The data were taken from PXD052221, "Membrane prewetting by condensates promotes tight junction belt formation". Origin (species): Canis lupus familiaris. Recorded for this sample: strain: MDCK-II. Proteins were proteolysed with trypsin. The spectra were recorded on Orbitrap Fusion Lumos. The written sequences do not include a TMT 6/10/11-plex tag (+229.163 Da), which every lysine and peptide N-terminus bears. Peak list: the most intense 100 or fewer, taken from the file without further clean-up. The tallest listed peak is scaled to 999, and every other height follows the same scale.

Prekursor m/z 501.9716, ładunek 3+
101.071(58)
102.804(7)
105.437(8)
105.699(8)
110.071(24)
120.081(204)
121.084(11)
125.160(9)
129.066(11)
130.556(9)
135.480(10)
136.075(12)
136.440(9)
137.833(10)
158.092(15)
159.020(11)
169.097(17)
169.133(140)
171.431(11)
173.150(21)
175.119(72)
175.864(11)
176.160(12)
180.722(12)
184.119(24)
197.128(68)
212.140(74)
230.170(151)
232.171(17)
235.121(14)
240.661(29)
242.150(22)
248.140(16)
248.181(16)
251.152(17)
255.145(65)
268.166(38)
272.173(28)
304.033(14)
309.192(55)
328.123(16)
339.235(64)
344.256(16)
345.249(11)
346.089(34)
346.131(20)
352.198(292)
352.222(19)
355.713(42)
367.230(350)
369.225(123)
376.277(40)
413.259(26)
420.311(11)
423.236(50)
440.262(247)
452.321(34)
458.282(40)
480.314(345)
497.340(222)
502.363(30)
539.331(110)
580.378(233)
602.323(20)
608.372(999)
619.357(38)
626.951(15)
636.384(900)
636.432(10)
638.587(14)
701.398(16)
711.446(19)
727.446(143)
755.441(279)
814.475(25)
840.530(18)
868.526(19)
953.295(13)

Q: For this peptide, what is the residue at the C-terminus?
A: R, arginine.

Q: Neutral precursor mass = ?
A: M = (m/z − 1.00728) × 3 = 1502.893 Da.

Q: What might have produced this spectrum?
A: {"HLQFIPVAPPR": "99%"}

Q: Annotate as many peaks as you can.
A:
608.372 → b3
636.384 → y6
367.230 → b1
480.314 → b2
352.198 → y3-NH3
755.441 → b4
440.262 → y4
580.378 → a3
120.081 → imm. F
230.170 → tag ion
727.446 → a4
169.133 → int(PV-CO)
369.225 → y3
539.331 → y5
175.119 → y1
197.128 → int(PV)
255.145 → y2-NH3
339.235 → a1
101.071 → imm. Q
423.236 → y4-NH3
619.357 → y6-NH3
268.166 → int(PVA)
452.321 → a2
240.661 → b2²⁺
272.173 → y2
110.071 → imm. H
184.119 → b1²⁺
242.150 → int(LQ)
868.526 → b5
840.530 → a5
169.097 → int(AP)
158.092 → y1-NH3
121.084 → imm. F iso1

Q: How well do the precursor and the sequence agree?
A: The mass error is +0.3 ppm, as the calculated m/z is 501.9714.

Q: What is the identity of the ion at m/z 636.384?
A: At m/z 636.384: y6, corresponding to the last 6 residues (PVAPPR), charge 1+.

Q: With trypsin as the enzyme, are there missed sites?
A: It has none.

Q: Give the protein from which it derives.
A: Dystroglycan 1 (DAG1, Q9TSZ6), residues 712 to 722.